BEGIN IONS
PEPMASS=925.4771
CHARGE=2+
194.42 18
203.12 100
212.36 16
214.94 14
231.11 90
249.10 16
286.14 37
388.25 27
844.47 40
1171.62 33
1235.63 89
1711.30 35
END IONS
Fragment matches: 388.25 (y3 +QLK), 844.47 (y7), 1235.63 (y10 +MM[+15.9949]L), 231.11 (b2 +MV), 203.12 (a2)
Possible sequences:
1. MVVDAVMM[+15.9949]LDDLLQLK (0.50)
2. MVVDAVM[+15.9949]MLDDLLQLK (0.40)
Species: Homo sapiens
Precursor neutral mass: 1848.940 Da

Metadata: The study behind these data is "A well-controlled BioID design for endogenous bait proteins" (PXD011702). The sample originates from Homo sapiens. Recorded for this sample: strain: HCT116; material: cells; treatment: doxorubicin and biotin; dose: doxorubicin 1 µM; biotin 50 µM; time: 24 h; medium: McCoy's 5A with dialyzed FBS; extract: streptavidin enrichment of biotinylated proteins. The proteins underwent trypsin digestion. Measured on Q Exactive. Charge deconvolution was applied to those fragments whose charge was readable.